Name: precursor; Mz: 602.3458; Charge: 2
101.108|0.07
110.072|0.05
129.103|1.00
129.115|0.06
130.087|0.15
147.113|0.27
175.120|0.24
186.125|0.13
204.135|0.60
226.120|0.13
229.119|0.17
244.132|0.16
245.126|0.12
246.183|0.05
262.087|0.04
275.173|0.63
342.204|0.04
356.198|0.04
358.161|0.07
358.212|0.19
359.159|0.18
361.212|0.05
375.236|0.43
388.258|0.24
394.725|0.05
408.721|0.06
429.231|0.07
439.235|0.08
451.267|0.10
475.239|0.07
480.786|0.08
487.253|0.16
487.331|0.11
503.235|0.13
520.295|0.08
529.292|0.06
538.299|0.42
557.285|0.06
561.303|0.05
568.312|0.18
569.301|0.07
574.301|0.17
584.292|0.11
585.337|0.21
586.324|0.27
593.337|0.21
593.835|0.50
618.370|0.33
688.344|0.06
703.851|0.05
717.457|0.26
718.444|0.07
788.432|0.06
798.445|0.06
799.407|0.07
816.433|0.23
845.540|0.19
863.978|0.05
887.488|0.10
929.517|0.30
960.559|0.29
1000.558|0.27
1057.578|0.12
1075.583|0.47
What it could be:
1. KDDKVMVIAGK - 0.99
Mods: none
Theoretical neutral mass: 1202.6693 Da
Mass error: +6.4 ppm
Share of listed intensity explained: 70%
Neutral mass: 1202.677 Da
Order not shown by the fragments: none
Explained peaks: 147.11 -> y1 | 204.14 -> y2 | 275.17 -> y3 | 388.26 -> y4 | 487.33 -> y5 | 618.37 -> y6 | 845.54 -> y8 | 960.56 -> y9 | 480.79 -> y9^2+ | 1075.58 -> y10 | 538.30 -> y10^2+ | 244.13 -> b2 | 359.16 -> b3 | 487.25 -> b4 | 586.32 -> b5 | 816.43 -> b7 | 408.72 -> b7^2+ | 929.52 -> b8 | 1000.56 -> b9 | 1057.58 -> b10 | 529.29 -> b10^2+ | 129.10 -> y1-18 | 130.09 -> y1-17 | 186.13 -> y2-18 | 226.12 -> b2-18 | 568.31 -> b5-18 | 569.30 -> b5-17 | 799.41 -> b7-17 | 101.11 -> a1 | 593.34 -> prec-18^2+ | 593.84 -> prec-17^2+

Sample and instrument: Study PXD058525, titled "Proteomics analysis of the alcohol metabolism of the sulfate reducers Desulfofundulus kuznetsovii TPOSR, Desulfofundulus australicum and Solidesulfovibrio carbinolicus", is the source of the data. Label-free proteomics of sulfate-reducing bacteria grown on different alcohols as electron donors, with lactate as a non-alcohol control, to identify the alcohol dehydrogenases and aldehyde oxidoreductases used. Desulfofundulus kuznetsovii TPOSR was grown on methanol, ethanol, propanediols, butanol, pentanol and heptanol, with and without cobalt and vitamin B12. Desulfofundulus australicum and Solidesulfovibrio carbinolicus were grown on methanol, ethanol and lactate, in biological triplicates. Experimental condition: material: cells; genotype: wild type; treatment: electron donor: methanol; dose: 20 mM; medium: sulfate basal medium with cobalt and vitamin B12; time: mid-exponential phase. The digestion used trypsin. Instrument: Orbitrap Exploris 480 (fragmentation by HCD).